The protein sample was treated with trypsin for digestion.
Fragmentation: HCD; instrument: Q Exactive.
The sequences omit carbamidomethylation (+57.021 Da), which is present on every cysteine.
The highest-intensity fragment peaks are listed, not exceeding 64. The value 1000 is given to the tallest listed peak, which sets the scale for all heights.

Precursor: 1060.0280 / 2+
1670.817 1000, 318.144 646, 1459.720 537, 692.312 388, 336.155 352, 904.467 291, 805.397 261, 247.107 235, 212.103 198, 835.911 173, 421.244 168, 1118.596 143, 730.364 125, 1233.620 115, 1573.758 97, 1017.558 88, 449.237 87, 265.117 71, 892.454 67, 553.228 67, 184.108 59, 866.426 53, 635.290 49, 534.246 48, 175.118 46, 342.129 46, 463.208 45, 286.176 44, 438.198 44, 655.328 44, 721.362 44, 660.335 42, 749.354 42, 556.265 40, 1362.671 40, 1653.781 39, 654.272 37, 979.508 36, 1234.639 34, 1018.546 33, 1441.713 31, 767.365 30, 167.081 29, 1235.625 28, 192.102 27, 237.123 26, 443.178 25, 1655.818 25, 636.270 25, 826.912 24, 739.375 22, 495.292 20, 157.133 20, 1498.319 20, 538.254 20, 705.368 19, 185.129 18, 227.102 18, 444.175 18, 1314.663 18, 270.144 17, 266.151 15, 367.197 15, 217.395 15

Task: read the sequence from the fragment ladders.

With a charge of 2+, the precursor at m/z 1060.0280 amounts to 2118.041 Da as a neutral molecule.

y series | from C-terminus | start H2O + H+ (19.018):
y1 175.118: +156.100 = R
y ion 463.208: +288.090 = tentatively C(+57.02) + Q, order unknown
y ion 534.246: +71.038 = A
y ion 635.290: +101.044 = T
y ion 692.312: +57.022 = G
y ion 805.397: +113.085 = L/I
y ion 904.467: +99.070 = V
y ion 1017.558: +113.091 = L/I
y ion 1118.596: +101.038 = T
y ion 1233.620: +115.024 = D
y ion 1362.671: +129.051 = E
y ion 1459.720: +97.049 = P
y ion 1573.758: +114.038 = N
y ion 1670.817: +97.059 = P
Interval from the last y ion to the full peptide (MH+): 448.23 = residues left unassigned

b ions: N-terminus first, starting mass one proton (1.007):
b2 265.117: +264.110 = tentatively T + Y, order unknown
b3 336.155: +71.038 = A
b4 449.237: +113.082 = L/I
b6 660.335: +211.098 = tentatively N + P, order unknown
b ion 1314.663: +654.328 = residues left unassigned

Partial sequence: [gap 264.110]ALPNPEDTLVLGTA[gap 288.090]R. Any L could be I.

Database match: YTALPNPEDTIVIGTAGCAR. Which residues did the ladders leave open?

264.110 = YT (calculated 264.111)
288.090 = GC[Carbamidomethyl]A (calculated 288.089)
Whole peptide: calculated 2118.042 Da, measured 2118.041.

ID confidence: very high, 99%
Fragment matches: y1 at 175.118, y4 at 463.208, y5 at 534.246, y6 at 635.290, y7 at 692.312, y8 at 805.397, y9 at 904.467, y10 at 1017.558, y11 at 1118.596, y12 at 1233.620, y13 at 1362.671, y14 at 1459.720, y14^2+ at 730.364, y15 at 1573.758, y16 at 1670.817, y16^2+ at 835.911, y17^2+ at 892.454, b2 at 265.117, b3 at 336.155, b4 at 449.237, b6 at 660.335, b12 at 1314.663, y14-H2O at 1441.713, y14-H2O^2+ at 721.362, y16-NH3 at 1653.781, y16-H2O^2+ at 826.912, b2-H2O at 247.107, b3-H2O at 318.144, b7-H2O at 739.375, a2 at 237.123, a4 at 421.244, internal AL-CO at 157.133, internal PN-CO at 184.108, internal AL at 185.129, internal PN at 212.103, internal PE at 227.102, internal TAL at 286.176, internal PED at 342.129, internal PNPE at 438.198, internal PEDT at 443.178, internal PNPED at 553.228, internal PEDTI at 556.265, internal PNPEDT at 654.272, internal PEDTIV at 655.328